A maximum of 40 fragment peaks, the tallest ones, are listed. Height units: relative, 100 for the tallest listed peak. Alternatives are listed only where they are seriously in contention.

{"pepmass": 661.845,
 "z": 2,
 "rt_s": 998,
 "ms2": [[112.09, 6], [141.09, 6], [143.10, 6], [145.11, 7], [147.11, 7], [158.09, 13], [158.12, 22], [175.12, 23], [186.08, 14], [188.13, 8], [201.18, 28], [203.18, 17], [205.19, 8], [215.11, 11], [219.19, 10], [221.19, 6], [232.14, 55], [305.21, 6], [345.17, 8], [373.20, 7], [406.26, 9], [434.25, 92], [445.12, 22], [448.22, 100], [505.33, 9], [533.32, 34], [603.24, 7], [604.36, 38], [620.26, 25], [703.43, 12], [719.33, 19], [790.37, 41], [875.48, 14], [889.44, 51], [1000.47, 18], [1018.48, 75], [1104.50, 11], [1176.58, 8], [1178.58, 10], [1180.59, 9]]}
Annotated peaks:
mz,ion
175.12,y1 +R
232.14,y2 +G
448.22,y4 +SE
620.26,y6 +GD
719.33,y7 +V
790.37,y8 +A
889.44,y9 +V
434.25,b1 +[iTRAQ8plex]-E
533.32,b2 +V
604.36,b3 +A
703.43,b4 +V
875.48,b6 +GD
158.09,y1-NH3
215.11,y2-NH3
603.24,y6-NH3
406.26,a1
505.33,a2
112.09,immonium R-NH3
305.21,tag ion
Likeliest peptide: [iTRAQ8plex]-EVAVGDSEGR, 0.99
PTMs: an iTRAQ 8-plex tag on the N-terminus | Molecular formula: C47[13C]7H91N16[15N]O21 | Intensity explained: 65% | Neutral mass: 1321.675 Da

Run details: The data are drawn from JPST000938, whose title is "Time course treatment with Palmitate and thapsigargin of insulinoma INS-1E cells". The sample comes from Rattus rattus. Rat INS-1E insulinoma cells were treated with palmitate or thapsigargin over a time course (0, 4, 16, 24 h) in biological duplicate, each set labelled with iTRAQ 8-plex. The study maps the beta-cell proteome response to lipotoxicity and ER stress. Recorded for this sample: material: INS-1E insulinoma cells; strain: INS-1E. Proteolysis: trypsin. Which instrument and fragmentation? LTQ Orbitrap Velos and HCD.